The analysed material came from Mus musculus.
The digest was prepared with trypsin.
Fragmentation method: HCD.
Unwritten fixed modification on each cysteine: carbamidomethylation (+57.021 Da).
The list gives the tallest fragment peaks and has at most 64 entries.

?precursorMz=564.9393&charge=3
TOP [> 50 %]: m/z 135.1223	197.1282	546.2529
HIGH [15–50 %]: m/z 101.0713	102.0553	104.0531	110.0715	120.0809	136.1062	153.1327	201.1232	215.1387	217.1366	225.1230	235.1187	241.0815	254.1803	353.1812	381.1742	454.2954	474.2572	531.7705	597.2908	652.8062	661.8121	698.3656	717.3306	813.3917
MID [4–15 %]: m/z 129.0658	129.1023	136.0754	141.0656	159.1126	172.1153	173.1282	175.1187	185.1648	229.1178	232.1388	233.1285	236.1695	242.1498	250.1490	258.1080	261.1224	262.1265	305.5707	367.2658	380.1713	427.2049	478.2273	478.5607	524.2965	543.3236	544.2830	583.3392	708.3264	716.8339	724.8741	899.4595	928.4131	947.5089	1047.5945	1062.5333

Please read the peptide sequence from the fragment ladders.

Precursor (3+) at m/z 564.9393: neutral mass 1691.796 Da.

The y ladder begins at 19.018 (water plus a proton) and is read from the C-terminus:
y1 153.1327: +134.1149 = K(+6.02)
y2 254.1803: +101.0476 = T
y3 367.2658: +113.0855 = L/I
y4 454.2954: +87.0296 = S
y5 583.3392: +129.0438 = E
y6 698.3656: +115.0264 = D
y7 813.3917: +115.0261 = D
y8 947.5089: +134.1172 = K(+6.02)
y9 1062.5333: +115.0244 = D
MH+ - last y ion: 630.27 = an unread stretch

The steps fix <630.27>DK[Label:13C(6)]DDESLTK[Label:13C(6)], where a mass stands for residues that they leave open. L = Leu or Ile.

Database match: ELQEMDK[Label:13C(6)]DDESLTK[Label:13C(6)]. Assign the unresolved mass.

630.27: ELQEM, 630.268 by calculation
The peptide's calculated mass is 1691.796 Da.

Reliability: near certain, 99%
Annotated peaks: 101.0713 (immonium Q) | 102.0553 (a1) | 104.0531 (immonium M) | 135.1223 (y1-H2O) | 136.1062 (y1-NH3) | 153.1327 (y1) | 215.1387 (a2) | 225.1230 (b2-H2O) | 236.1695 (y2-H2O) | 254.1803 (y2) | 353.1812 (b3-H2O) | 367.2658 (y3) | 454.2954 (y4) | 474.2572 (y8^2) | 531.7705 (y9^2) | 583.3392 (y5) | 597.2908 (y10^2) | 652.8062 (y11-H2O^2) | 661.8121 (y11^2) | 698.3656 (y6) | 716.8339 (y12-H2O^2) | 717.3306 (y12-NH3^2) | 813.3917 (y7) | 947.5089 (y8) | 1062.5333 (y9)